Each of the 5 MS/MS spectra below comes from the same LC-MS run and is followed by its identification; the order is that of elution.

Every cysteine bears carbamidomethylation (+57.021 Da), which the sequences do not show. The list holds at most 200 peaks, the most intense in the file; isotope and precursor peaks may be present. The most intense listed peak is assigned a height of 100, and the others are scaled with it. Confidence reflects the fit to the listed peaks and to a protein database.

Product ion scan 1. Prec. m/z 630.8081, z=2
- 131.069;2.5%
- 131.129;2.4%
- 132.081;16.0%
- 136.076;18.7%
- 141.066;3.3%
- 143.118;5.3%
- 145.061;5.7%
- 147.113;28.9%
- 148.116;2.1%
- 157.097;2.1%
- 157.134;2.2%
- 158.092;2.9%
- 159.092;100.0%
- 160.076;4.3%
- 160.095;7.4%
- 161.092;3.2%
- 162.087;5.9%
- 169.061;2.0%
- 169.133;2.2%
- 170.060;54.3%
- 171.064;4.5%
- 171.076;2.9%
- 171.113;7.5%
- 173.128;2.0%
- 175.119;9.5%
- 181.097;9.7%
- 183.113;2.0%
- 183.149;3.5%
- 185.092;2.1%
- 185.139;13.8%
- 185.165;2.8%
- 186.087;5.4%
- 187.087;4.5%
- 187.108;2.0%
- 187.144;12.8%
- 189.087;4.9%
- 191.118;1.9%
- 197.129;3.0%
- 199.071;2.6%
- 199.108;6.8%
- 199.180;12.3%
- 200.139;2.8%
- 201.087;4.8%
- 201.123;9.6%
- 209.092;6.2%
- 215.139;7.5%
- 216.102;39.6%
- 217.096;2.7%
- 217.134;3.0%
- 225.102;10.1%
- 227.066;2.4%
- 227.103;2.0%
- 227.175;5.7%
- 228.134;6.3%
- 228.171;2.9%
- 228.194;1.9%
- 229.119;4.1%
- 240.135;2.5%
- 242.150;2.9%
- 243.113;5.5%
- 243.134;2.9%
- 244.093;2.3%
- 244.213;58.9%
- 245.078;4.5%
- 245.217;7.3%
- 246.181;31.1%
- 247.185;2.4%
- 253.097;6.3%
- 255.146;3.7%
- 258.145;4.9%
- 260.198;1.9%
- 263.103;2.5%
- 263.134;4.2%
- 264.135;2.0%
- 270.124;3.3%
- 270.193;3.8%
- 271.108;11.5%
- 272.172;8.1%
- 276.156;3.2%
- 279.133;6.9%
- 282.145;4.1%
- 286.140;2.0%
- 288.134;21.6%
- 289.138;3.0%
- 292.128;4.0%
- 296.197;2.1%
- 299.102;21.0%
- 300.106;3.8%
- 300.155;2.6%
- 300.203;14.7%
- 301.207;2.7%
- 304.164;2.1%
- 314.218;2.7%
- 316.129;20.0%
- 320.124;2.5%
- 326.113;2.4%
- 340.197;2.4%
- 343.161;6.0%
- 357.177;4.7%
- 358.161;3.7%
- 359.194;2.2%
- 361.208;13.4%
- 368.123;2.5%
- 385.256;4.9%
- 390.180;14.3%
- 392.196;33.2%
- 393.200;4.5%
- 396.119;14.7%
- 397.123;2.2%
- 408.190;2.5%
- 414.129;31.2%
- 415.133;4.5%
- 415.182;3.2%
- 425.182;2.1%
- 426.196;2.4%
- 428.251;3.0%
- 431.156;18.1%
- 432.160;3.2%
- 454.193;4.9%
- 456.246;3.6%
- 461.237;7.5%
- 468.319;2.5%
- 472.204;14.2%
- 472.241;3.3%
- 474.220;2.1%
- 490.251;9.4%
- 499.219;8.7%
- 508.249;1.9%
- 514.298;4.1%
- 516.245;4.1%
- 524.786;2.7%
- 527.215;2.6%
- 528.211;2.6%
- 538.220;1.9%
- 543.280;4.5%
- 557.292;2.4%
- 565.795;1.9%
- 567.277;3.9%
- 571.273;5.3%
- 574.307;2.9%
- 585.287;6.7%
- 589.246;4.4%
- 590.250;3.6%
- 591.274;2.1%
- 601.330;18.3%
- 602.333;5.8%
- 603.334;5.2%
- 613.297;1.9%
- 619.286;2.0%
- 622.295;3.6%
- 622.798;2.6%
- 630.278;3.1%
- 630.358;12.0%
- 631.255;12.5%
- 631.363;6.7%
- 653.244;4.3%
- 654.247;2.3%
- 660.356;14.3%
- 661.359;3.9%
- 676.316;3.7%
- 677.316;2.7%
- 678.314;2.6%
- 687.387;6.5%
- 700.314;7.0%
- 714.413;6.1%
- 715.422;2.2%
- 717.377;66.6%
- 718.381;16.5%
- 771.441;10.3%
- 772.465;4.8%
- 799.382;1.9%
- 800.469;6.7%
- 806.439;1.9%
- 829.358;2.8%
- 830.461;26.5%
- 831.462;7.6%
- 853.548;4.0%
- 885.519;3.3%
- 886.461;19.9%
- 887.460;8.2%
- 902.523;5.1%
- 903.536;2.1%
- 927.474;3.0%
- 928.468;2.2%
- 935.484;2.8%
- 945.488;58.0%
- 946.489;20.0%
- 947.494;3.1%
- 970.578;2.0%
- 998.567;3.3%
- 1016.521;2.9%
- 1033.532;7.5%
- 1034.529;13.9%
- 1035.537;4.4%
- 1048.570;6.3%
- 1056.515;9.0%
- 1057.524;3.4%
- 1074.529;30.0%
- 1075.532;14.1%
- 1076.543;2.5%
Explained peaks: 147.113 y1, 246.181 y2, 361.208 y3, 490.251 y4, 660.356 y6, 717.377 y7, 359.194 y7^2, 830.461 y8, 945.488 y9, 1074.529 y10, 316.129 b2, 431.156 b3, 228.171 y2-18, 472.241 y4-18, 927.474 y9-18, 1056.515 y10-18, 288.134 a2, 622.295 p-17^2, 228.134 IGG internal, 282.145 GLE-18 internal, 286.140 DIG internal, 300.155 GLE internal, 343.161 DIGG internal, 357.177 GGLE internal, 358.161 EDI internal, 415.182 EDIG internal, 159.092 W immonium, 148.116 y1 iso1, 160.095 W immonium iso1, 247.185 y2 iso1, 289.138 a2 iso1, 432.160 b3 iso1, 622.798 p-17^2 iso1, 661.359 y6 iso1, 718.381 y7 iso1, 831.462 y8 iso1, 946.489 y9 iso1, 947.494 y9 iso2, 1057.524 y10-18 iso1, 1075.532 y10 iso1, 1076.543 y10 iso2
First choice: WEDIGGLEDVK
Reliability: 0.99
PTMs: none | Taxon: Entamoeba histolytica

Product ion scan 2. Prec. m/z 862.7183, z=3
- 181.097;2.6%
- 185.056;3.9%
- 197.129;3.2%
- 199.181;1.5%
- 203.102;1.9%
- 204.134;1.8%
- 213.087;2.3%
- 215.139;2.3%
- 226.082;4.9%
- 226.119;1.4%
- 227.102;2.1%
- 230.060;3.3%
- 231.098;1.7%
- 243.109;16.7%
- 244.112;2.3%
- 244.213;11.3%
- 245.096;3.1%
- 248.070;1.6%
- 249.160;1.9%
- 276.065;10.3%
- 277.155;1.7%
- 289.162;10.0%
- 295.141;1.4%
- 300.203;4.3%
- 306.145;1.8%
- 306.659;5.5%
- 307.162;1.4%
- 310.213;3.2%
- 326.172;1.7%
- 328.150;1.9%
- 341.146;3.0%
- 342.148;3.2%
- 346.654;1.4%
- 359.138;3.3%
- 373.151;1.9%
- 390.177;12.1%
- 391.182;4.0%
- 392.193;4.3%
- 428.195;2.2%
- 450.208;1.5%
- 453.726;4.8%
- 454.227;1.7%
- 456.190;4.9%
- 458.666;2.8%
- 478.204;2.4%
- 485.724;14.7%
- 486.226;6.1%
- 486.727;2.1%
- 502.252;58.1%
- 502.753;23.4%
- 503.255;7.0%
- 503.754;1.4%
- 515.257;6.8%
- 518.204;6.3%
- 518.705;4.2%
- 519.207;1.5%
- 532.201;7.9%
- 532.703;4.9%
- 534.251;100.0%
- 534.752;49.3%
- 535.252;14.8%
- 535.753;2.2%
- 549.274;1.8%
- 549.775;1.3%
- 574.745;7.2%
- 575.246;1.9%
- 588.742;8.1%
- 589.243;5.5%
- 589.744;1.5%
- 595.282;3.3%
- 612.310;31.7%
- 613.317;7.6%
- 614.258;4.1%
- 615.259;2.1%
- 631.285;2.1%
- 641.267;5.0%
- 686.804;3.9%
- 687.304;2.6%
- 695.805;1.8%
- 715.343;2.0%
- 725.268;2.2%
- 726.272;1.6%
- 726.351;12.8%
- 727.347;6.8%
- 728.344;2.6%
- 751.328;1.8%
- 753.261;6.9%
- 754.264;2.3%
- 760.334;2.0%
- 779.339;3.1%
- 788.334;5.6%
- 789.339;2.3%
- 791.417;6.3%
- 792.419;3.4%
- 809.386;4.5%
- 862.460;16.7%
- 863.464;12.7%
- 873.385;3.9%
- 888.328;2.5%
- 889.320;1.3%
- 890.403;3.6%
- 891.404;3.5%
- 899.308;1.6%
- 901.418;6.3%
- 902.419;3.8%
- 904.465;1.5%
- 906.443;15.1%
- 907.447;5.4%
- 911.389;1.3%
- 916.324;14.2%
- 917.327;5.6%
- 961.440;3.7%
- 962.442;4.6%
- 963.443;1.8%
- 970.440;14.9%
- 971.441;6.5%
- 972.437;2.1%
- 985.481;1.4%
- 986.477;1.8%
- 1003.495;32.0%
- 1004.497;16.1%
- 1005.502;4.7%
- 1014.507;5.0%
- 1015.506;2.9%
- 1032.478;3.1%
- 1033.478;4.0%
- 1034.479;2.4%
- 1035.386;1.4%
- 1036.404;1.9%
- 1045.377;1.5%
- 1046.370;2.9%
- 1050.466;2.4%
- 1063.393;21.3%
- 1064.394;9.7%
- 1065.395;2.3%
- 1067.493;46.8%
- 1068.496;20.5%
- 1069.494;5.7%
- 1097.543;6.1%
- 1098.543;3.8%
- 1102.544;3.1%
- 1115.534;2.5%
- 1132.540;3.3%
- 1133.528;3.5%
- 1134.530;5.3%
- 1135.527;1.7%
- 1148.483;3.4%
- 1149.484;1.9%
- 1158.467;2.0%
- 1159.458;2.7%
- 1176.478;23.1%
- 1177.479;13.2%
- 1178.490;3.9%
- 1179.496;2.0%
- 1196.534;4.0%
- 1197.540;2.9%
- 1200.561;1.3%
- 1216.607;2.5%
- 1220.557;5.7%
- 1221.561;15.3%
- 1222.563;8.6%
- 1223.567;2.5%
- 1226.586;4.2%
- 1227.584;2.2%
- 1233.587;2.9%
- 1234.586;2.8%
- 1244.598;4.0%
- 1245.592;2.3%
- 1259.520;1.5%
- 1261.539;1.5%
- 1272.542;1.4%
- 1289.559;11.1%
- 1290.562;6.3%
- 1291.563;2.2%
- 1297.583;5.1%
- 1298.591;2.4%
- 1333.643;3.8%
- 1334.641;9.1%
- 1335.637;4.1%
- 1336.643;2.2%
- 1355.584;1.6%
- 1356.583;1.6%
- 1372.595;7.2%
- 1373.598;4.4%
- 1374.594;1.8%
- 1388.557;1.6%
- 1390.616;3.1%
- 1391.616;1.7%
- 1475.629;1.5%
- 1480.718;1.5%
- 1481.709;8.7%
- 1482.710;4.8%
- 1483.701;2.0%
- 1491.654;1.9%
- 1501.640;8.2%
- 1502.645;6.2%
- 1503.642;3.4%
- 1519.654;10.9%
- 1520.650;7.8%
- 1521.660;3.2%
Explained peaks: 289.162 y2, 515.257 y4, 612.310 y5, 306.659 y5^2, 726.351 y6, 873.385 y7, 970.440 y8, 485.724 y8^2, 1067.493 y9, 534.251 y9^2, 1196.534 y10, 1297.583 y11, 276.065 b2, 753.261 b6, 916.324 b7, 458.666 b7^2, 1063.393 b8, 532.201 b8^2, 1176.478 b9, 588.742 b9^2, 1289.559 b10, 1390.616 b11, 695.805 b11^2, 1519.654 b12, 760.334 b12^2, 595.282 y5-17, 809.386 y7-64, 428.195 y7-18^2, 906.443 y8-64, 453.726 y8-64^2, 1003.495 y9-64, 1050.466 y9-17, 502.252 y9-64^2, 1132.540 y10-64, 1233.587 y11-64, 1045.377 b8-18, 1046.370 b8-17, 1158.467 b9-18, 1159.458 b9-17, 1272.542 b10-17, 1372.595 b11-18, 686.804 b11-18^2, 1501.640 b12-18, 751.328 b12-18^2, 248.070 a2, 725.268 a6, 888.328 a7, 1148.483 a9, 1491.654 a12, 197.129 LT-18 internal, 203.102 TE-28 internal, 213.087 DP internal, 215.139 LT internal, 226.119 PQ internal, 227.102 EP internal, 231.098 TE internal, 245.096 PM[Oxidation] internal, 328.150 TEP internal, 341.146 DPQ internal, 342.148 PPM[Oxidation] internal, 359.138 PM[Oxidation]N internal, 456.190 PPM[Oxidation]N internal, 478.204 PQDH internal, 641.267 PQDHY internal, 788.334 PQDHYF internal, 307.162 y5^2 iso1, 454.227 y8-64^2 iso1, 486.226 y8^2 iso1, 486.727 y8^2 iso2, 502.753 y9-64^2 iso1, 503.255 y9-64^2 iso2, 503.754 y9-64^2 iso3, 532.703 b8^2 iso1, 534.752 y9^2 iso1, 535.252 y9^2 iso2, 535.753 y9^2 iso3, 589.243 b9^2 iso1, 589.744 b9^2 iso2, 613.317 y5 iso1, 687.304 b11-18^2 iso1, 726.272 a6 iso1, 754.264 b6 iso1, 789.339 PQDHYF internal iso1, 907.447 y8-64 iso1, 917.327 b7 iso1, 971.441 y8 iso1, 972.437 y8 iso2, 1004.497 y9-64 iso1, 1005.502 y9-64 iso2, 1064.394 b8 iso1, 1065.395 b8 iso2, 1068.496 y9 iso1, 1069.494 y9 iso2, 1149.484 a9 iso1, 1177.479 b9 iso1, 1178.490 b9 iso2, 1179.496 b9 iso3, 1197.540 y10 iso1, 1234.586 y11-64 iso1, 1290.562 b10 iso1, 1291.563 b10 iso2, 1298.591 y11 iso1, 1373.598 b11-18 iso1, 1374.594 b11-18 iso2, 1391.616 b11 iso1, 1502.645 b12-18 iso1, 1503.642 b12-18 iso2, 1520.650 b12 iso1, 1521.660 b12 iso2
First choice: CDPQDHYFLLTEPPM[Oxidation]NPPENR
Reliability: 0.99
PTMs: oxidation on M15 | Taxon: Entamoeba histolytica

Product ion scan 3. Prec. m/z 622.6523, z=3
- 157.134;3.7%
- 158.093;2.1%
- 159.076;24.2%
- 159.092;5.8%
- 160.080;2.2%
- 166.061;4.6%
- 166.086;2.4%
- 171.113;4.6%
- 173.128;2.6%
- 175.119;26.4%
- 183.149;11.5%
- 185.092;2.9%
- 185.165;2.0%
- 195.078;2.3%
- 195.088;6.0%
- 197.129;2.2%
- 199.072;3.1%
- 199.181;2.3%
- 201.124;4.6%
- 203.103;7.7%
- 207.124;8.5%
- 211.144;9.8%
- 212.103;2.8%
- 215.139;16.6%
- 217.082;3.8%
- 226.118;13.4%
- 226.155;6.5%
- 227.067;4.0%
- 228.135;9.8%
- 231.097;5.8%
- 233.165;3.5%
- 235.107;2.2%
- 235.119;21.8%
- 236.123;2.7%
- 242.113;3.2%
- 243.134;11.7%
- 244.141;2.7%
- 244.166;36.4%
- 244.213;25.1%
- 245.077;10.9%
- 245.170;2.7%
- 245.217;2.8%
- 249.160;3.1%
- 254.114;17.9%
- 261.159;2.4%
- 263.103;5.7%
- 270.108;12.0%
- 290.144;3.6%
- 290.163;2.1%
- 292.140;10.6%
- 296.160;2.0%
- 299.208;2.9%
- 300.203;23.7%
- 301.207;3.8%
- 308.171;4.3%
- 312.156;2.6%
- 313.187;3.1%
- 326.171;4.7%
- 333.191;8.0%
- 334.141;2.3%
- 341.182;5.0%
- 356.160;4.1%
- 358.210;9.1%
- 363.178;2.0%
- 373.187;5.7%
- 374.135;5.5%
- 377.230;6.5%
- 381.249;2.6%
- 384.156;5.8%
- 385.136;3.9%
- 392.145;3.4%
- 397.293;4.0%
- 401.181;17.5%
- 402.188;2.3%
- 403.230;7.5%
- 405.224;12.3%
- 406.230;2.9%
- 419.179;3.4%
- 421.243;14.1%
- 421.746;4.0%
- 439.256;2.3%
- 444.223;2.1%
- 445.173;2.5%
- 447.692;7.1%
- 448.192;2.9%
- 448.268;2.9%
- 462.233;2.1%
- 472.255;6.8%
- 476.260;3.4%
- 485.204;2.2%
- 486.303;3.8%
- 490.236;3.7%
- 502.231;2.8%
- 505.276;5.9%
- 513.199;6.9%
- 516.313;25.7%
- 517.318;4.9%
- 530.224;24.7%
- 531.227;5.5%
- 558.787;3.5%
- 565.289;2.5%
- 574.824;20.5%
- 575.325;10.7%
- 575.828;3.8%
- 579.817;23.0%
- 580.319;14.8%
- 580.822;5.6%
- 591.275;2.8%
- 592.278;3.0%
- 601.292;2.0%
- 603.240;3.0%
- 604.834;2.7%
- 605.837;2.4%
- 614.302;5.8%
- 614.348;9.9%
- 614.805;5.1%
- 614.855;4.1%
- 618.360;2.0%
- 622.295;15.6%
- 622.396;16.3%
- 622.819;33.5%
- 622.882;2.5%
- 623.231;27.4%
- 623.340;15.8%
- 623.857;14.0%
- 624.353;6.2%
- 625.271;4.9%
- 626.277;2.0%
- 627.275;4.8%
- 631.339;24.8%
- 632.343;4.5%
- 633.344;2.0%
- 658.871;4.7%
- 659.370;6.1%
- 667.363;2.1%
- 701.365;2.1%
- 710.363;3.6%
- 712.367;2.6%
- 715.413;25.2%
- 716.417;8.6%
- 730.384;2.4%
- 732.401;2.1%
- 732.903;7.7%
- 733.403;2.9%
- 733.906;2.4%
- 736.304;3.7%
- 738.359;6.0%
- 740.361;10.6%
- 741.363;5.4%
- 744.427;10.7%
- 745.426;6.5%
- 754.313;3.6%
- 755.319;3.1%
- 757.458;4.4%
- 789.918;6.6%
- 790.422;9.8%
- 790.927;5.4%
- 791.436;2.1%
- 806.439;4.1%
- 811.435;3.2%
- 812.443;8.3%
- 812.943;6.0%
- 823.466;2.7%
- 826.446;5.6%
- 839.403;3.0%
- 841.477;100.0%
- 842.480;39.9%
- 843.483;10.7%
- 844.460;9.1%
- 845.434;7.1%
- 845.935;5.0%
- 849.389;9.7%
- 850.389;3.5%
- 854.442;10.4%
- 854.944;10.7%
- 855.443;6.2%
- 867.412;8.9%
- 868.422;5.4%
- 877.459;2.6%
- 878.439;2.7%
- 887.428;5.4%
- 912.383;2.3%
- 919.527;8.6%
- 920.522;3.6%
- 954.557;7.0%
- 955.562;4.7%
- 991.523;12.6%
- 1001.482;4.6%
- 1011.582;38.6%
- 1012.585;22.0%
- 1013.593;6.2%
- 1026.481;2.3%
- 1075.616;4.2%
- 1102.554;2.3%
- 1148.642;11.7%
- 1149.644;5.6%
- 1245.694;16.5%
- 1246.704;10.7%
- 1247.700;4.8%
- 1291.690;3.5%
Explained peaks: 175.119 y1, 290.144 y2, 403.230 y3, 516.313 y4, 631.339 y5, 744.427 y6, 841.477 y7, 421.243 y7^2, 954.557 y8, 1011.582 y9, 1148.642 y10, 574.824 y10^2, 1245.694 y11, 658.871 y12^2, 732.401 y13^2, 789.918 y14^2, 854.442 y15^2, 159.076 b2, 912.383 b9, 158.093 y1-17, 823.466 y7-18, 614.348 y11-18^2, 845.434 y15-18^2, 270.108 b3-18, 385.136 b4-18, 603.240 b6-18, 419.179 b8-18^2, 447.692 b9-18^2, 292.140 PHG internal, 308.171 HGI internal, 326.171 PLD internal, 334.141 DFA internal, 363.178 APHG internal, 374.135 EDF-18 internal, 381.249 GIPL internal, 392.145 EDF internal, 405.224 PHGI internal, 439.256 IPLD internal, 667.363 PLDLLD internal, 160.080 b2 iso1, 406.230 PHGI internal iso1, 421.746 y7^2 iso1, 448.192 b9-18^2 iso1, 517.318 y4 iso1, 575.325 y10^2 iso1, 575.828 y10^2 iso2, 614.855 y11-18^2 iso1, 632.343 y5 iso1, 633.344 y5 iso2, 659.370 y12^2 iso1, 745.426 y6 iso1, 790.422 y14^2 iso1, 790.927 y14^2 iso2, 791.436 y14^2 iso3, 842.480 y7 iso1, 843.483 y7 iso2, 845.935 y15-18^2 iso1, 854.944 y15^2 iso1, 855.443 y15^2 iso2, 955.562 y8 iso1, 1012.585 y9 iso1, 1013.593 y9 iso2, 1149.644 y10 iso1, 1246.704 y11 iso1, 1247.700 y11 iso2
First choice: GTEDFAPHGIPLDLLDR
Reliability: 0.99
PTMs: none | Taxon: Entamoeba histolytica

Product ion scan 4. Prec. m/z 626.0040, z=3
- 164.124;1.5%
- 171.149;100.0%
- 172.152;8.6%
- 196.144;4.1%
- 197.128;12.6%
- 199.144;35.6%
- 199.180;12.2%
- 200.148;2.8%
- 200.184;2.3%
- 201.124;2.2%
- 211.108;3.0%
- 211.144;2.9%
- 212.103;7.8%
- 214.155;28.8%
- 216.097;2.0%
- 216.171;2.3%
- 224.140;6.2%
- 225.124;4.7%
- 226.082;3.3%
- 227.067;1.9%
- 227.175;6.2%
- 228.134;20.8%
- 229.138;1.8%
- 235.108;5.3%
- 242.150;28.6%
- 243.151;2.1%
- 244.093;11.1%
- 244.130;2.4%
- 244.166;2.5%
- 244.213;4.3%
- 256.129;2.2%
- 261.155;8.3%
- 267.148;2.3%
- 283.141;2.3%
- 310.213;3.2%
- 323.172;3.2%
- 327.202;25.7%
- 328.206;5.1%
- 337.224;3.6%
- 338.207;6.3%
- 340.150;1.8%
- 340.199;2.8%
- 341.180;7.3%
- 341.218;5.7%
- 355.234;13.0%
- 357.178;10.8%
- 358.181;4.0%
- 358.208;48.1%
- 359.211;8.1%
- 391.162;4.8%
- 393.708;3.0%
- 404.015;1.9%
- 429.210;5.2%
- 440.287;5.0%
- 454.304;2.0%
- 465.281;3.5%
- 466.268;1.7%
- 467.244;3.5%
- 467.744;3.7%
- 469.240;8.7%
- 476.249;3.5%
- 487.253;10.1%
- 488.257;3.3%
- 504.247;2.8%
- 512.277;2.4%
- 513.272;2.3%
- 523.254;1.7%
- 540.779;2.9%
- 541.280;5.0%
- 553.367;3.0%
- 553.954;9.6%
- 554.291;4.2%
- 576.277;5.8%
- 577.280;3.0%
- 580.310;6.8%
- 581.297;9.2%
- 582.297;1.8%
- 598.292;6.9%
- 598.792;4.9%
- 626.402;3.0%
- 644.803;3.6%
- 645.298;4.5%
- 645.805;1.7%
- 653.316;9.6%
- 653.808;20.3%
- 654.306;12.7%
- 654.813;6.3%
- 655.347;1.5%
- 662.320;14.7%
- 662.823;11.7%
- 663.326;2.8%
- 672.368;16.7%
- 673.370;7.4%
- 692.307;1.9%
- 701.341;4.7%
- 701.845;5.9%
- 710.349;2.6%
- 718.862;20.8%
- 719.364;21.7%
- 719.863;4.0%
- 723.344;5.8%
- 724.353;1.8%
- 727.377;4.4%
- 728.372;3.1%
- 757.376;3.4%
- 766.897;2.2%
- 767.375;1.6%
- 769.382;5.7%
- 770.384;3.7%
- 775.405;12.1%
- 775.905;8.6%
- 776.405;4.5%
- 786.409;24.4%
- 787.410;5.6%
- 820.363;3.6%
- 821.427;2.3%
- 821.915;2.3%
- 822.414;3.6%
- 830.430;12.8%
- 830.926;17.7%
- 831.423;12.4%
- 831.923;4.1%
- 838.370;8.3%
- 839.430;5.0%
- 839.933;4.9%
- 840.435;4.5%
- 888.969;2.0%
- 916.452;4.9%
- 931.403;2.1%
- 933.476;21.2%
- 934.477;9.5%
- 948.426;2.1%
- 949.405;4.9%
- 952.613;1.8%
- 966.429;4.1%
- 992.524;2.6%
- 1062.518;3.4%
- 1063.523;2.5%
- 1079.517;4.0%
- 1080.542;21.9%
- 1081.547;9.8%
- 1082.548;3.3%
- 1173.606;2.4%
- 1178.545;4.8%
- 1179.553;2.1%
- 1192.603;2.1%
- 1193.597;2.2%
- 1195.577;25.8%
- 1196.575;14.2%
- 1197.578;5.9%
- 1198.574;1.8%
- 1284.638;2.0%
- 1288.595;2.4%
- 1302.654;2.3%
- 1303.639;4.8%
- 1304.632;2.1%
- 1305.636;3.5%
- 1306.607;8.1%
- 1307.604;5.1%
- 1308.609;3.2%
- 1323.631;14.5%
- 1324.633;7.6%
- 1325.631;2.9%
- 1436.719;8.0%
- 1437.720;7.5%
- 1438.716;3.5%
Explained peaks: 261.155 y2, 358.208 y3, 487.253 y4, 244.130 y4^2, 672.368 y6, 786.409 y7, 393.708 y7^2, 933.476 y8, 467.244 y8^2, 1080.542 y9, 540.779 y9^2, 1195.577 y10, 598.292 y10^2, 1323.631 y11, 662.320 y11^2, 1436.719 y12, 718.862 y12^2, 775.405 y13^2, 839.430 y14^2, 888.969 y15^2, 199.144 b2, 327.202 b3, 440.287 b4, 553.367 b5, 340.199 y3-18, 341.180 y3-17, 469.240 y4-18, 655.347 y6-17, 769.382 y7-17, 916.452 y8-17, 1178.545 y10-17, 1305.636 y11-18, 1306.607 y11-17, 653.316 y11-18^2, 653.808 y11-17^2, 710.349 y12-17^2, 766.897 y13-17^2, 830.430 y14-18^2, 830.926 y14-17^2, 171.149 a2, 199.180 LL-28 internal, 212.103 PN internal, 214.155 QL-28 internal, 216.097 QD-28 internal, 227.175 LL internal, 228.134 VQ internal, 242.150 QL internal, 244.093 QD internal, 341.218 VQL internal, 355.234 QLL internal, 357.178 LQD internal, 391.162 QDF internal, 429.210 NGKE internal, 454.304 VQLL internal, 504.247 LQDF internal, 172.152 a2 iso1, 200.148 b2 iso1, 200.184 LL-28 internal iso1, 229.138 VQ internal iso1, 243.151 QL internal iso1, 328.206 b3 iso1, 358.181 LQD internal iso1, 359.211 y3 iso1, 467.744 y8^2 iso1, 488.257 y4 iso1, 598.792 y10^2 iso1, 654.306 y11-17^2 iso1, 654.813 y11-17^2 iso2, 662.823 y11^2 iso1, 663.326 y11^2 iso2, 673.370 y6 iso1, 719.364 y12^2 iso1, 719.863 y12^2 iso2, 770.384 y7-17 iso1, 775.905 y13^2 iso1, 776.405 y13^2 iso2, 787.410 y7 iso1, 831.423 y14-17^2 iso1, 831.923 y14-17^2 iso2, 839.933 y14^2 iso1, 840.435 y14^2 iso2, 934.477 y8 iso1, 1081.547 y9 iso1, 1082.548 y9 iso2, 1179.553 y10-17 iso1, 1196.575 y10 iso1, 1197.578 y10 iso2, 1198.574 y10 iso3, 1307.604 y11-17 iso1, 1308.609 y11-17 iso2, 1324.633 y11 iso1, 1325.631 y11 iso2, 1437.720 y12 iso1, 1438.716 y12 iso2
First choice: VVQLLQDFFNGKEPNK
Reliability: 0.99
PTMs: none | Taxon: Entamoeba histolytica

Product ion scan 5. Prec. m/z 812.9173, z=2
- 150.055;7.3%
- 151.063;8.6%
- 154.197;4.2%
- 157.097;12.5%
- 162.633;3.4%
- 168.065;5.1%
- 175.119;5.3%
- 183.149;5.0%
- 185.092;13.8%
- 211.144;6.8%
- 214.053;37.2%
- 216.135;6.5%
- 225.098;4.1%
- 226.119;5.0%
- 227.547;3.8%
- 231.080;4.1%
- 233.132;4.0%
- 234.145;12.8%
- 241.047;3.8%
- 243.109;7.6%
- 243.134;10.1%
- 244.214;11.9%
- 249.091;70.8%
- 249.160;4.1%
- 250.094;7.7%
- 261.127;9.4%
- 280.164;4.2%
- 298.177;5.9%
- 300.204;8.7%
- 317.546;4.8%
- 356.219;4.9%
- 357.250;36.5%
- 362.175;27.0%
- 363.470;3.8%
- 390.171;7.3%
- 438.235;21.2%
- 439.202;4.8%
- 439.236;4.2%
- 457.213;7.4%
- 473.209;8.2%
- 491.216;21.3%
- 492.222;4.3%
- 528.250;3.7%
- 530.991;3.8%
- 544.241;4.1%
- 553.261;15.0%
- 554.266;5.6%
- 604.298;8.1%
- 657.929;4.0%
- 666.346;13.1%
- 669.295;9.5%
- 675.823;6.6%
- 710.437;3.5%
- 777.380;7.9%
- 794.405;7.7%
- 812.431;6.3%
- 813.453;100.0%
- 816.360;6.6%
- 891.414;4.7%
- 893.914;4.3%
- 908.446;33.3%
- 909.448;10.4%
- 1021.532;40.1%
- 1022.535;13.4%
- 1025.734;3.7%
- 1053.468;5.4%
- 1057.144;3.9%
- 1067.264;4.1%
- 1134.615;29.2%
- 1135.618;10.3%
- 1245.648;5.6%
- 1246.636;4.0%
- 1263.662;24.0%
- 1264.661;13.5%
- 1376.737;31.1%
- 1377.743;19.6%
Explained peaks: 234.145 y2, 438.235 y4, 553.261 y5, 666.346 y6, 794.405 y7, 908.446 y8, 1021.532 y9, 1134.615 y10, 1263.662 y11, 1376.737 y12, 249.091 b2, 362.175 b3, 491.216 b4, 604.298 b5, 216.135 y2-18, 777.380 y7-17, 891.414 y8-17, 1245.648 y11-18, 1246.636 y11-17, 185.092 b2-64, 231.080 b2-18, 298.177 b3-64, 473.209 b4-18, 233.132 M[Oxidation]L-28 internal, 243.109 NQ internal, 243.134 LE internal, 261.127 M[Oxidation]L internal, 356.219 LEL internal, 390.171 M[Oxidation]LE internal, 250.094 b2 iso1, 439.236 y4 iso1, 492.222 b4 iso1, 554.266 y5 iso1, 909.448 y8 iso1, 1022.535 y9 iso1, 1135.618 y10 iso1, 1264.661 y11 iso1, 1377.743 y12 iso1
First choice: TM[Oxidation]LELLNQLDGFSK
Reliability: 0.99
PTMs: oxidation on M2 | Taxon: Entamoeba histolytica

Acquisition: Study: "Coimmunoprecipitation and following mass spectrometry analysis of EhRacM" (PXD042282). In terms of species, the sample is from Entamoeba histolytica HM-1:IMSS. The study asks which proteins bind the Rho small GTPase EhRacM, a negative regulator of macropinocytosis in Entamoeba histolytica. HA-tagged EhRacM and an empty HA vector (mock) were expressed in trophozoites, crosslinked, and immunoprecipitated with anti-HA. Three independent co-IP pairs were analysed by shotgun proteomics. Sample details: strain: HM-1:IMSS; material: trophozoites; genotype: HA-EhRacM overexpression; treatment: DSP crosslinking; medium: BIS medium; extract: anti-HA co-immunoprecipitation eluate. Protease for the digest: trypsin. The mass spectrometer was Orbitrap Fusion Lumos.